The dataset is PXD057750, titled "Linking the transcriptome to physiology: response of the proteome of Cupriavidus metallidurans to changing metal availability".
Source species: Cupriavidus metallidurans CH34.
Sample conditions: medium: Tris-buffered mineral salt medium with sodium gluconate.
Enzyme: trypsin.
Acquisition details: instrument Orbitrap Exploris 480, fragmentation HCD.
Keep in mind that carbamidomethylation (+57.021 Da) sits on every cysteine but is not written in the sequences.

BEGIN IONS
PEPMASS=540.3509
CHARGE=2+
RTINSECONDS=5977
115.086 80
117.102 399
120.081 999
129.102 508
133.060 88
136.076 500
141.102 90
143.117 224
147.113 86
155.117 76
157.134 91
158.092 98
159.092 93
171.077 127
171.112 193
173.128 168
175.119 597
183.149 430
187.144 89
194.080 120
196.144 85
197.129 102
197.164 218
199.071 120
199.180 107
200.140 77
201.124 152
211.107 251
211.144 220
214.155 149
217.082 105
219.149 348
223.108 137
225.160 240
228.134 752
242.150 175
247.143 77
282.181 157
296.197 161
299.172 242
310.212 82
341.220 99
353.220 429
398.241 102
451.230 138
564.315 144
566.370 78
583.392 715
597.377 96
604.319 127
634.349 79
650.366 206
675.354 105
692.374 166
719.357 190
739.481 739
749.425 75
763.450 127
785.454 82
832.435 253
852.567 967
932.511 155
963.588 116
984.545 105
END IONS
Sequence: VQLGVPLVVR
Probability correct: 0.99
Molecular formula: C50H90N14O12; Calculated monoisotopic mass: 1078.6863 Da; Backbone bonds with an ion: 5 of 9; Protein match: Succinate--CoA ligase [ADP-forming] subunit beta (sucC, Q1LR71); Organism: Cupriavidus metallidurans; Measured neutral mass: 1078.687 Da; Termini: one end was not made by the enzyme
Peaks accounted for:
158.092  y1-NH3
175.119  y1
200.140  a2
211.107  b2-NH3
228.134  b2
299.172  int. QLG
310.212  int. VPL
341.220  b3
398.241  b4
566.370  y5-NH3
583.392  y5
739.481  y7
852.567  y8
963.588  y9-NH3